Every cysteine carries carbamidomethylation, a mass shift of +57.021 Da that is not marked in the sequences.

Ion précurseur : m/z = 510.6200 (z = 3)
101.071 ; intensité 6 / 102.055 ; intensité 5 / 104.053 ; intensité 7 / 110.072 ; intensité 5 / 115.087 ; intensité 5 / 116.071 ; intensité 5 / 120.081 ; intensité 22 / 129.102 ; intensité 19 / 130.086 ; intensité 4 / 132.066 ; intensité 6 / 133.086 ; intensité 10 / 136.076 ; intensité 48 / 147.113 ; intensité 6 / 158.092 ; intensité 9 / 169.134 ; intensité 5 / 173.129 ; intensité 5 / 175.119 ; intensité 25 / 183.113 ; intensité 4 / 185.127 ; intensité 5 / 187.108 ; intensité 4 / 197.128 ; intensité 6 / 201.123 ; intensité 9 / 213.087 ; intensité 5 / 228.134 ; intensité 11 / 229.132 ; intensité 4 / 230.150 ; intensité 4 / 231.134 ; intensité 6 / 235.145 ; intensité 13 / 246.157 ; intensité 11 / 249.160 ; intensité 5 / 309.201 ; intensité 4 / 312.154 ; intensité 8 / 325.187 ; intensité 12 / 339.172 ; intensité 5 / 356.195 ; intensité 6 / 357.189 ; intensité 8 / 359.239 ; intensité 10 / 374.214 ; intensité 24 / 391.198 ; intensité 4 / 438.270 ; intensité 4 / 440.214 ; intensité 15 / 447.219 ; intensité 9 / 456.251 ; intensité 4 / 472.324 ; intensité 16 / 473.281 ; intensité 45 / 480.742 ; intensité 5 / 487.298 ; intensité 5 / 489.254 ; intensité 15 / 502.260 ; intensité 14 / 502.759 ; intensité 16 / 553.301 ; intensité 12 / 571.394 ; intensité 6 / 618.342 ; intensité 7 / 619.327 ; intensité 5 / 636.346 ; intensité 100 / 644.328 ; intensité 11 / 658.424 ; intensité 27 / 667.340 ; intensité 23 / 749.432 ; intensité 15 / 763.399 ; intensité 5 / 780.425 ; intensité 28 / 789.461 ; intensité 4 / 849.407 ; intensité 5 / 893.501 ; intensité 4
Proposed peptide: DPVQLNLLYVQAR picked at isotope +1 - probable
Calculated mass: 1527.8409 Da; Bonds covered: 11 of 12; Precursor neutral mass: 1528.838 Da (M+1 peak); Stretches of unproven order: D1-P2
Matched peaks: 175.119 y1, 246.157 y2, 374.214 y3, 473.281 y4, 636.346 y5, 749.432 y6, 213.087 b2, 312.154 b3, 440.214 b4, 553.301 b5, 667.340 b6, 780.425 b7, 893.501 b8, 158.092 y1-NH3, 229.132 y2-NH3, 357.189 y3-NH3, 456.251 y4-NH3, 763.399 b7-NH3, 169.134 PV-CO internal, 197.128 PV internal, 228.134 VQ internal, 325.187 PVQ internal, 356.195 QLN internal, 391.198 YVQ internal, 438.270 PVQL internal, 101.071 Q immonium, 136.076 Y immonium

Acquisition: The sample was sourced from Homo sapiens. Experimental condition: material: prostate tissue, formalin-fixed paraffin-embedded; method: Super-SILAC spike-in standard, SAX fractionation, Q Exactive; extract: whole cell protein extract, FASP digest. The digest was prepared with trypsin. Fragmentation technique: HCD.